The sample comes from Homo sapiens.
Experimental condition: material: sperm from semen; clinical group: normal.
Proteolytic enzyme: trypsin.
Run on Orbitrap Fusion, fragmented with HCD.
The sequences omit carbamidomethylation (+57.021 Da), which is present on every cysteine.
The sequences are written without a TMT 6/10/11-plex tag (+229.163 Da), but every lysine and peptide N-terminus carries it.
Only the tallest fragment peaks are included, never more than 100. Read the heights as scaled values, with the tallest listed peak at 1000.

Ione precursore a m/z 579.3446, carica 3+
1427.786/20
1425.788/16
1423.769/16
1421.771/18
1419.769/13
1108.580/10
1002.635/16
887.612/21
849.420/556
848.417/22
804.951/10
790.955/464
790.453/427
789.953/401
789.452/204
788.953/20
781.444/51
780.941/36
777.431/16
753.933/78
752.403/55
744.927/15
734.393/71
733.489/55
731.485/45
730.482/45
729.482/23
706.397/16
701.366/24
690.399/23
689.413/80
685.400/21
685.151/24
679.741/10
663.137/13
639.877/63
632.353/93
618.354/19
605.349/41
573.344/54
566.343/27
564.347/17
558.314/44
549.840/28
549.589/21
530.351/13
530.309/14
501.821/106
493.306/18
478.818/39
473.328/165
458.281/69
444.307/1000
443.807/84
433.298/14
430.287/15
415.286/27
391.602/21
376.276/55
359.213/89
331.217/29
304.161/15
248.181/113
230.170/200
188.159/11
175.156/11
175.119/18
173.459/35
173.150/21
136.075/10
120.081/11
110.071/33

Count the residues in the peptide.
Residues: 9.

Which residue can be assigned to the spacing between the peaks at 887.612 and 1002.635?
The interval measures 115.023 and matches asparagine (N) with deamidation, residue mass 115.027.

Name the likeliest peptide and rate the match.
- EVFEN(deam)GKPK [98%]

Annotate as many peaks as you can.
376.276 y1, 473.328 y2, 887.612 y4, 444.307 y4++, 1002.635 y5, 501.821 y5++, 566.343 y6++, 639.877 y7++, 689.413 y8++, 359.213 b1, 458.281 b2, 605.349 b3, 734.393 b4, 849.420 b5, 632.353 b7++, 493.306 y5-NH3++, 331.217 a1, 430.287 a2, 706.397 a4, 573.344 parent-H2O+++, 415.286 internal GK, 120.081 F immonium, 230.170 cleaved tag

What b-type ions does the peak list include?
b1, b2, b3, b4, b5 and b7.

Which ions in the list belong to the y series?
y1, y2, y4, y5, y6, y7 and y8.